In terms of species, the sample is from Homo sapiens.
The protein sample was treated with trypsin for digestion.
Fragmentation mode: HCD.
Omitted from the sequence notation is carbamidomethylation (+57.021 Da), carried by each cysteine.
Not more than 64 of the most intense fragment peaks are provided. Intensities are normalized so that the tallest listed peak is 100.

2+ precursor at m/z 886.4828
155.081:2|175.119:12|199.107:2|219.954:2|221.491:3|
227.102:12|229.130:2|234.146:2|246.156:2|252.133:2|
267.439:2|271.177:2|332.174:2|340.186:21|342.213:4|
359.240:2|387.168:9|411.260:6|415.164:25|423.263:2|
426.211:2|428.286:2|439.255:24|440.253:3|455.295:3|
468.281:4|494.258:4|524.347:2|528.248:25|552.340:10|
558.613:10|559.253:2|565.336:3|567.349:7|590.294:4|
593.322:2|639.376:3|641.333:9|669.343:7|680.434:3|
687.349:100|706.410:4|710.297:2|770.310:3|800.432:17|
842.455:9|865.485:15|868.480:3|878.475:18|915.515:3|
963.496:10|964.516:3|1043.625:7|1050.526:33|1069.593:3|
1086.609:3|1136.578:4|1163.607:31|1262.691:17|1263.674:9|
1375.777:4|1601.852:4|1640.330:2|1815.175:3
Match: [+42.0106]-KPELVISYLPPGMASK - fairly confident; else K[+42.0106]PELVISYLPPGMASK - doubtful
The fragments leave the site open.
Molecular formula: C82H134N18O23S
Source protein: General transcription factor II-I (GTF2I, P78347)
Observed mass: 1770.951 Da
Residues whose order the peaks leave open: P2-E3, P11-A14, S15-K16
Explained peaks (best match): 155.081 [internal PG]; 199.107 [internal PE-CO]; 227.102 [internal PE]; 234.146 [y2]; 252.133 [internal PPG]; 340.186 [internal PEL]; 439.255 [internal PELV]; 552.340 [internal PELVI]; 590.294 [y6]; 669.343 [y7-H2O]; 687.349 [y7]; 800.432 [y8]; 963.496 [y9]; 1050.526 [y10]; 1163.607 [y11]; 1262.691 [y12]; 1375.777 [y13]; 1601.852 [y15]